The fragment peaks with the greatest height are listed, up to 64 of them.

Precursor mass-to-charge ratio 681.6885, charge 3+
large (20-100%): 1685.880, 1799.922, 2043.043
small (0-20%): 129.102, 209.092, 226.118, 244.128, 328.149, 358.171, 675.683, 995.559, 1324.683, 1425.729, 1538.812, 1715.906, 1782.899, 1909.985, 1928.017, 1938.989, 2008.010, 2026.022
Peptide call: DKNFITAEELRRELPPD
Confidence: very strong, 99%
Calculated mass: 2042.0433 Da
Intensity explained: 86%
Backbone bonds with an ion: 8 of 16
Source protein: Alpha-actinin-4 (ACTN4, A5D7D1)
Taxon: Bos taurus
Order taken from the database: A7-E9, L10-L14, P15-D17
Marked peaks: b2-18 (226.118), b2 (244.128), y3 (328.149), b3 (358.171), p-18(3+) (675.683), y8 (995.559), y11 (1324.683), y12 (1425.729), y13 (1538.812), y14 (1685.880), b14 (1715.906), y15-17 (1782.899), y15 (1799.922), y16 (1928.017), p (2043.043)

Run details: Source species: Bos taurus. The peptides were analyzed without enzymatic digestion.